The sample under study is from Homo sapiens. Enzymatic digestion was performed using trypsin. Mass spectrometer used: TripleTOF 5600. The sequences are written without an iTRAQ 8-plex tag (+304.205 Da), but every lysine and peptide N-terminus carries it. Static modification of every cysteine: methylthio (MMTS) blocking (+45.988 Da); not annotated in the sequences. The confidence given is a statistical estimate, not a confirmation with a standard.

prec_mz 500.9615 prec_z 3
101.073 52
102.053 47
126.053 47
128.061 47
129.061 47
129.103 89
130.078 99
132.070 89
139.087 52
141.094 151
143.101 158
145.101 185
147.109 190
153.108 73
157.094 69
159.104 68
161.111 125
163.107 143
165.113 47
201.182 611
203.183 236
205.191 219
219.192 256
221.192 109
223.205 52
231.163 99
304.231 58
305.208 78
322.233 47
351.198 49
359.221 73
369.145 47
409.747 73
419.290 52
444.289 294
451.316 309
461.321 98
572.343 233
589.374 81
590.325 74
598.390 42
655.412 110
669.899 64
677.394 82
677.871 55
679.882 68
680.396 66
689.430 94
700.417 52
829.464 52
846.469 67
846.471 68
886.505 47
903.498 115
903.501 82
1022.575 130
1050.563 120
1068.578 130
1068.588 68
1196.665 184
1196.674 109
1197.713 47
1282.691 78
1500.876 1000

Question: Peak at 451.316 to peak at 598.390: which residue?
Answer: That is a gap of 147.074, so it matches phenylalanine (F) (residue mass 147.068).

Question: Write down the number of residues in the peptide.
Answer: It has 7 residues.

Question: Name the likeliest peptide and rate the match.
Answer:
1. RQQEGFK 99%

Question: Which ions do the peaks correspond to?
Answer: 101.073 -> Q immonium, 231.163 -> b1 2+, 359.221 -> b3 2+, 451.316 -> y1, 461.321 -> b1, 572.343 -> b2-NH3, 589.374 -> b2, 598.390 -> y2, 655.412 -> y3, 689.430 -> a3, 700.417 -> b3-NH3, 846.471 -> b4, 903.498 -> b5, 1022.575 -> y6-H2O, 1050.563 -> b6, 1500.876 -> precursor

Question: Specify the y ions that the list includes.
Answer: y1, y2 and y3.

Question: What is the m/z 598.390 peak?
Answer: The peak at m/z 598.390 is the ion y2, which here means the last 2 residues (FK), charge 1+.